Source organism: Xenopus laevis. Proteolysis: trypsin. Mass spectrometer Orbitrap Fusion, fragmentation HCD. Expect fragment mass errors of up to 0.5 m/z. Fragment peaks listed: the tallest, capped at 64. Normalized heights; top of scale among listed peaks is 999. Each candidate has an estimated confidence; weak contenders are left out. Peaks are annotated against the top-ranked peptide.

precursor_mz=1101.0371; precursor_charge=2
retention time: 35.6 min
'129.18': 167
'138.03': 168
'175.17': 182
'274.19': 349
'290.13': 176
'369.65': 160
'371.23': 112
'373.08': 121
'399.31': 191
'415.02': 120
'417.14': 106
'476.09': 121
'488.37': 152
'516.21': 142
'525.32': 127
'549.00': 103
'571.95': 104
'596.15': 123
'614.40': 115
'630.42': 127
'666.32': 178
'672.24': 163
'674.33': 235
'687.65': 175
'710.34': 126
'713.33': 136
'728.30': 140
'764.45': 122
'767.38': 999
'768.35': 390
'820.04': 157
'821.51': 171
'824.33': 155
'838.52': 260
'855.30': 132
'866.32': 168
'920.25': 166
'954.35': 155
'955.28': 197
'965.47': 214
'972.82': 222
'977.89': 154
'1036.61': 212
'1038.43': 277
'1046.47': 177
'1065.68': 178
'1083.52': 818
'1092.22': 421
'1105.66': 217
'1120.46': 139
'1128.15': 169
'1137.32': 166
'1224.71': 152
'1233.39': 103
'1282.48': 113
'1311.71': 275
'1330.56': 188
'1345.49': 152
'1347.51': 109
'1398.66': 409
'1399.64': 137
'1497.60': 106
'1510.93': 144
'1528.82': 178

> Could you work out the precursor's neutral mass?
2200.060 Da; that is (m/z − 1.00728) times 2.

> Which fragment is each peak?
175.17 [y1+]; 274.19 [y2+]; 371.23 [y3-H2O+]; 417.14 [b4+]; 488.37 [a5+]; 516.21 [b5+]; 674.33 [b7+]; 764.45 [y15++]; 767.38 [y7+]; 768.35 [y7+ isotope]; 838.52 [y8+]; 1038.43 [y10+]; 1046.47 [b11-H2O+]; 1092.22 [prec-H2O++]; 1224.71 [y12+]; 1311.71 [y13+]; 1398.66 [y14+]; 1399.64 [y14+ isotope]

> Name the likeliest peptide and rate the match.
{"ISDTVSAESSSVSLAPGHSDVR": "99%"}